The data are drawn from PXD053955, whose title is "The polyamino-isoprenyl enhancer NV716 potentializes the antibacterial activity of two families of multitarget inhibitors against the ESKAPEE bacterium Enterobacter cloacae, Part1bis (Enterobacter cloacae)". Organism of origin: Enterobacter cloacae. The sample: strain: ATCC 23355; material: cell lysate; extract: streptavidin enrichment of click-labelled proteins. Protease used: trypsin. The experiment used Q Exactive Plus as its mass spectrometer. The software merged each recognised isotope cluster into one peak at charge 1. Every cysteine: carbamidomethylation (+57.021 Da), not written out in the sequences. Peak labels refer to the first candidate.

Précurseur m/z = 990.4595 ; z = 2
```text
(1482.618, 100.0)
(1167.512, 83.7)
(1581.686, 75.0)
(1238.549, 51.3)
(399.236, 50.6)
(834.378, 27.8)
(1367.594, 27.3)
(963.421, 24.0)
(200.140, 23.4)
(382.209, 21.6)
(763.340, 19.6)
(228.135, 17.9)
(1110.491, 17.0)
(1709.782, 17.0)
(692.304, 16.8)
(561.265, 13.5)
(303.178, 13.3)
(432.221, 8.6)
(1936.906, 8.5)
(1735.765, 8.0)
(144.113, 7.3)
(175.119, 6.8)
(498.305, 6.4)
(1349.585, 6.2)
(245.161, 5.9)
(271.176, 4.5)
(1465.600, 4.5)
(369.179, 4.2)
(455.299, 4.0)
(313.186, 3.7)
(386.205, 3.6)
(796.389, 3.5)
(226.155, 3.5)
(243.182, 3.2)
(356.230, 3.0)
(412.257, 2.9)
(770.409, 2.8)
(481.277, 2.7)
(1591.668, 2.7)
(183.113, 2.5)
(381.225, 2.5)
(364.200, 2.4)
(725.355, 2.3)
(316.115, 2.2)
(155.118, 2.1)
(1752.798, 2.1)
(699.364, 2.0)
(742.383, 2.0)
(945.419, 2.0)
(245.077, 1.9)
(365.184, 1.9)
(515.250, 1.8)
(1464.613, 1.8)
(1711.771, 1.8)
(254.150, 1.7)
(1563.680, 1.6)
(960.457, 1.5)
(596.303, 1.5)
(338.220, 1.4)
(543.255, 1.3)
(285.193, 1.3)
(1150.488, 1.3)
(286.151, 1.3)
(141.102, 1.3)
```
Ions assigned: 175.119 y1; 303.178 y2; 432.221 y3; 561.265 y4; 692.304 y5; 763.340 y6; 834.378 y7; 963.421 y8; 1110.491 y9; 1167.512 y10; 1238.549 y11; 1367.594 y12; 1482.618 y13; 1581.686 y14; 1752.798 y15; 228.135 b2; 399.236 b3; 498.305 b4; 286.151 y2-NH3; 543.255 y4-H2O; 945.419 y8-H2O; 1150.488 y10-NH3; 1349.585 y12-H2O; 1464.613 y13-H2O; 1465.600 y13-NH3; 1563.680 y14-H2O; 1735.765 y15-NH3; 381.225 b3-H2O; 382.209 b3-NH3; 481.277 b4-NH3; 596.303 b5-NH3; 796.389 b7-NH3; 200.140 a2; 243.182 int(K[Carbamyl]V-CO); 245.077 int(DE); 271.176 int(K[Carbamyl]V); 285.193 int(IK[Carbamyl]); 316.115 int(DEA); 386.205 int(K[Carbamyl]VD); 515.250 int(K[Carbamyl]VDE)
Putative peptide: NIK[Carbamyl]VDEAGFEAAMEEQR, 0.90
Mods: carbamylation on K3
Formula: C82H130N24O31S
Mass error: -0.5 ppm
Share of listed intensity explained: 88%
Bond coverage: 15 of 16
Protein match: Alanine--tRNA ligase (alaS, A0A7H8UDQ4)